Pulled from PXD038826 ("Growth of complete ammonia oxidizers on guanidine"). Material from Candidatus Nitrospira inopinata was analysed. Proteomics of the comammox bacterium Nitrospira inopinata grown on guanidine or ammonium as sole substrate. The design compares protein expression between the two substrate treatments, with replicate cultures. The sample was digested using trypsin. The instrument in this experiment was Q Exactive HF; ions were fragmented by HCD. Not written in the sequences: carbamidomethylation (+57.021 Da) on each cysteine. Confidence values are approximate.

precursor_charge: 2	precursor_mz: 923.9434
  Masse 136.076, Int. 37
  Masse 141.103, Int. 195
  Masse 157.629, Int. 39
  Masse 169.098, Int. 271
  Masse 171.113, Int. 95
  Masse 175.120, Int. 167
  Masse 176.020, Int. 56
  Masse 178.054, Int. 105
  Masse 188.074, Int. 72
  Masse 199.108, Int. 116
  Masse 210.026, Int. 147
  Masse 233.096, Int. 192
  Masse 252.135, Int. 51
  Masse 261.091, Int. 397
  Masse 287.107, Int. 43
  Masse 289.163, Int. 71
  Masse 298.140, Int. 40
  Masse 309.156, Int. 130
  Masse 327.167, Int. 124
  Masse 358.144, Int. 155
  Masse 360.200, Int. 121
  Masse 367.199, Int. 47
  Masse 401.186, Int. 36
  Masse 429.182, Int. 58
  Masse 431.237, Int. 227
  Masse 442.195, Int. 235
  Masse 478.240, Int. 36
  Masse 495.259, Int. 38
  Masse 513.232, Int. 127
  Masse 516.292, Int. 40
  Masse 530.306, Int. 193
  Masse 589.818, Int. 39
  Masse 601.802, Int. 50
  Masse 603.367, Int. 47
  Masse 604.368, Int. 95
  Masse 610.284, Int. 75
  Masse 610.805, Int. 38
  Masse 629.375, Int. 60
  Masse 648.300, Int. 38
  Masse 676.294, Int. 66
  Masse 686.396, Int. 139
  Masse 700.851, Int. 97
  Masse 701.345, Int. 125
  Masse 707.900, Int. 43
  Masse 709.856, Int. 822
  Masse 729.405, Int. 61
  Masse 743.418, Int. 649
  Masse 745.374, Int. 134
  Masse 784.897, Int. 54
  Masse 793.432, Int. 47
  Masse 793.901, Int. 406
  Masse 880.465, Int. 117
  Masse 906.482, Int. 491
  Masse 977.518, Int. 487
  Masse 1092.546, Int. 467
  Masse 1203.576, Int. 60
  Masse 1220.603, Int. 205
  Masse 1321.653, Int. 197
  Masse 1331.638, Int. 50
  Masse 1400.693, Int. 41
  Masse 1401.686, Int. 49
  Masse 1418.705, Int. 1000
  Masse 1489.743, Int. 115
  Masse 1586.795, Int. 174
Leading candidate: MEPAPTQDAYGGVVAANR
ID confidence: confident, 99%
Formula: C78H123N23O27S
Theoretical neutral mass: 1845.8679 Da
Mass error: +2.3 ppm
Matched intensity: 89%
Peak assignments:
ion	m/z
immonium Y	136.076
internal-PA-CO	141.103
internal-PA	169.098
internal-VA	171.113
y1	175.120
internal-PT	199.108
a2	233.096
b2	261.091
y2	289.163
internal-EPA	298.140
internal-PTQ-H2O	309.156
internal-PTQ	327.167
b3	358.144
y3	360.200
internal-PAPT	367.199
a4	401.186
b4	429.182
y4	431.237
internal-PTQD	442.195
internal-PAPTQ	495.259
internal-PTQDA	513.232
y5	530.306
y12-H2O++	601.802
internal-PAPTQD	610.284
y12++	610.805
y6	629.375
internal-PTQDAY	676.294
y7	686.396
y14-H2O++	700.851
y14-NH3++	701.345
y14++	709.856
y8	743.418
y15++	745.374
y16-H2O++	784.897
y16++	793.901
y9	906.482
y10	977.518
y11	1092.546
y12-NH3	1203.576
y12	1220.603
y13	1321.653
y14-H2O	1400.693
y14-NH3	1401.686
y14	1418.705
y15	1489.743
y16	1586.795